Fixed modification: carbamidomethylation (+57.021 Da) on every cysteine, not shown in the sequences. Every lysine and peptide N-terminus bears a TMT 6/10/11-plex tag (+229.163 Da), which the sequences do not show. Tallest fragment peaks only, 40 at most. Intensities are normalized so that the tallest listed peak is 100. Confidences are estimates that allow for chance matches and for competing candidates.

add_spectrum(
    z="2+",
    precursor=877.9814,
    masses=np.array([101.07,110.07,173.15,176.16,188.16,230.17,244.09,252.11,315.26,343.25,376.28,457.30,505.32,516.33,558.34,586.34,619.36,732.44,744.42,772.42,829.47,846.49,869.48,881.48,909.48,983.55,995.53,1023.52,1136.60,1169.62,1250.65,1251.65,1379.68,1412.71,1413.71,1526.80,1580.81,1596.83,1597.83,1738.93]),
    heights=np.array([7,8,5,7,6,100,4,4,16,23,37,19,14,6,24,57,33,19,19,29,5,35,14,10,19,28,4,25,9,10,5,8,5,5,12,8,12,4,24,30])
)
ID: LNEWHNINEK - high, 99%
PTMs: only the fixed ones
Chemical formula: C73[13C]8H125N19[15N]2O22
Calculated monoisotopic mass: 1753.9517 Da
Backbone bonds with an ion: 9 of 9
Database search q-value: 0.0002
Neutral mass: 1753.948 Da
Peak identities:
| m/z | ion |
|---|---|
| 376.28 | y1 |
| 505.32 | y2 |
| 619.36 | y3 |
| 732.44 | y4 |
| 846.49 | y5 |
| 983.55 | y6 |
| 1169.62 | y7 |
| 1412.71 | y9 |
| 343.25 | b1 |
| 457.30 | b2 |
| 586.34 | b3 |
| 772.42 | b4 |
| 909.48 | b5 |
| 1023.52 | b6 |
| 1136.60 | b7 |
| 1250.65 | b8 |
| 1379.68 | b9 |
| 829.47 | y5-NH3 |
| 315.26 | a1 |
| 558.34 | a3 |
| 744.42 | a4 |
| 881.48 | a5 |
| 995.53 | a6 |
| 869.48 | precursor-NH3^2 |
| 244.09 | NE internal |
| 252.11 | HN internal |
| 110.07 | H immonium |
| 230.17 | intact tag |

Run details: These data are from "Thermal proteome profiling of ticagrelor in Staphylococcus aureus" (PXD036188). The sample is from Staphylococcus aureus. Experimental condition: tmt mix: ticagrelor doses and temperatures (2D thermal proteome profiling). Enzyme: trypsin. Data acquired on Q Exactive.